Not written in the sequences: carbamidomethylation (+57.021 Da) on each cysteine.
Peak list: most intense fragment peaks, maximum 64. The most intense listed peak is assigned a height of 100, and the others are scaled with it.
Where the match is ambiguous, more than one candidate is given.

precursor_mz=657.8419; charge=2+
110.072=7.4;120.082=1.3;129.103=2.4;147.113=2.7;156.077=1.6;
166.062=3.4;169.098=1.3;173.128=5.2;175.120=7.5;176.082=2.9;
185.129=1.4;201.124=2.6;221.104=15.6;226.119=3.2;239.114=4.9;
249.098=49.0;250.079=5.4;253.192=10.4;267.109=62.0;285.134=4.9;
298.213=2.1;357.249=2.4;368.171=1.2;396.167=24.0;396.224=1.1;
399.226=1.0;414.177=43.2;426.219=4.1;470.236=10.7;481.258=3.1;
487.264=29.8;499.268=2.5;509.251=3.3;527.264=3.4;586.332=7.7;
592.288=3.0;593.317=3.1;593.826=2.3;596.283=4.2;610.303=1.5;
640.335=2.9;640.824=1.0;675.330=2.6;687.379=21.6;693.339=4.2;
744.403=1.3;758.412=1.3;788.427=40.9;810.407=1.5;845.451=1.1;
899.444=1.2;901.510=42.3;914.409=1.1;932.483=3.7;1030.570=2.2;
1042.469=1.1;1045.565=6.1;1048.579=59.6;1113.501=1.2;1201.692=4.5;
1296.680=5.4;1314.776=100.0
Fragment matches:
110.07	imm H
120.08	imm F
173.13	internal-TV-CO
175.12	y1
201.12	internal-TV
226.12	internal-PQ
239.11	a2
249.10	b2-H2O
267.11	b2
285.13	internal-HF
396.17	b3-H2O
399.23	internal-TTVP
414.18	b3
470.24	y4-NH3
487.26	y4
499.27	a4
509.25	b4-H2O
527.26	b4
586.33	y5
593.32	y10²⁺
610.30	b5-H2O
687.38	y6
788.43	y7
810.41	b7-H2O
901.51	y8
1030.57	y9-H2O
1048.58	y9
Putative peptide: EHFLTTVPQSR [almost certain, 99%]
Intensity explained: 68% | Backbone bonds with an ion: 8 of 10 | Measured neutral mass: 1313.669 Da | Stretches of unproven order: P8-S10

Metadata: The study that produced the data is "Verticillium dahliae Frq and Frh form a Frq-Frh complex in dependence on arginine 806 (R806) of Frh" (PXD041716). In terms of species, the sample is from Verticillium dahliae JR2. Conditions of this sample: strain: JR2; material: mycelium; medium: simulated xylem medium; time: 2 days; extract: GFP pull-down eluate. Cleavage enzyme: trypsin. Measurements were performed with Q Exactive HF as the instrument. Multiply charged fragments may be listed at their singly charged m/z, since the data were charge-deconvoluted.